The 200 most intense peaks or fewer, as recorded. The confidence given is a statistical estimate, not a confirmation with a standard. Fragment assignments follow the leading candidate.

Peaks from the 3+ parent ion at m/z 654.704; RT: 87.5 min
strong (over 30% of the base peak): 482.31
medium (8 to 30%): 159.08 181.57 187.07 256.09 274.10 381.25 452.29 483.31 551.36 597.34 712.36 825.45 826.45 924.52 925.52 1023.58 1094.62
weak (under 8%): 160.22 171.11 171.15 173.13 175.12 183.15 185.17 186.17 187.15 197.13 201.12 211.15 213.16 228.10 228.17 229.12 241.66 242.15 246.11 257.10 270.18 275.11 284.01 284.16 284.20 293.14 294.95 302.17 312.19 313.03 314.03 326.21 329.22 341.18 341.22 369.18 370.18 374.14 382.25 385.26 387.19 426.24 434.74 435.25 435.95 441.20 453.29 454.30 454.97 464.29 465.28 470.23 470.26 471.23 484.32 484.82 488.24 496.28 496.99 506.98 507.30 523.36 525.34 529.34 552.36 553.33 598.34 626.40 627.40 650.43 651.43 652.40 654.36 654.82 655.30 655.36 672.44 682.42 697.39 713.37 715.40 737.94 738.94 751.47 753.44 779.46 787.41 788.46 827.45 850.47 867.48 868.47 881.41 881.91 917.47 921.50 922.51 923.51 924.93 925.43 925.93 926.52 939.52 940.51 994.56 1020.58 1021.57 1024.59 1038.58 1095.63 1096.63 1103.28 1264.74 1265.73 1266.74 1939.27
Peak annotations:
175.12	y1
385.26	y3
482.31	y4
241.66	y4²⁺
597.34	y5
712.36	y6
825.45	y7
924.52	y8
1023.58	y9
1094.62	y10
1264.74	y11
737.94	y13²⁺
788.46	y14²⁺
187.07	b2
274.10	b3
387.19	b4
488.24	b5
434.74	b8²⁺
939.52	b9
470.26	b9²⁺
1038.58	b10
465.28	y4-NH3
779.46	y14-H2O²⁺
256.09	b3-H2O
369.18	b4-H2O
470.23	b5-H2O
850.47	b8-H2O
921.50	b9-H2O
1020.58	b10-H2O
159.08	a2
246.11	a3
171.11	internal-AV
173.13	internal-SL-CO
183.15	internal-PL-CO
185.17	internal-VI-CO
201.12	internal-SL
211.15	internal-PL
213.16	internal-VI
229.12	internal-ID
242.15	internal-K(+42.01)A
270.18	internal-AVV
284.16	internal-SLT-H2O
284.20	internal-LK(+42.01)
302.17	internal-SLT
312.19	internal-LTP
341.22	internal-K(+42.01)AV
381.25	internal-PLK(+42.01)
441.20	internal-IDDP
452.29	internal-PLK(+42.01)A
454.30	internal-LK(+42.01)AV
551.36	internal-PLK(+42.01)AV
650.43	internal-PLK(+42.01)AVV
186.17	internal-VI-CO isotope
257.10	b3-H2O isotope
275.11	b3 isotope
370.18	b4-H2O isotope
382.25	internal-PLK(+42.01) isotope
453.29	internal-PLK(+42.01)A isotope
471.23	b5-H2O isotope
483.31	y4 isotope
484.32	y4 2nd isotope
552.36	internal-PLK(+42.01)AV isotope
598.34	y5 isotope
651.43	internal-PLK(+42.01)AVV isotope
713.37	y6 isotope
826.45	y7 isotope
827.45	y7 2nd isotope
922.51	b9-H2O isotope
923.51	b9-H2O 2nd isotope
925.52	y8 isotope
926.52	y8 2nd isotope
940.51	b9 isotope
1021.57	b10-H2O isotope
1024.59	y9 isotope
1095.63	y10 isotope
1096.63	y10 2nd isotope
1265.73	y11 isotope
1266.74	y11 2nd isotope
Best hit: DASLTPLK(+42.01)AVVIDDPPLR (confidence 0.99)
Calculated mass: 1961.0833 Da
Intensity explained: 78%
Bonds covered: 14 of 17
Stretches of unproven order: D1-A2, P6-L7, P16-L17

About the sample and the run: The sample comes from Saccharomyces cerevisiae. Sample details: material: cells; medium: medium lacking leucine and uracil. For digestion, trypsin was used. Instrument: Orbitrap Eclipse; fragmentation: HCD.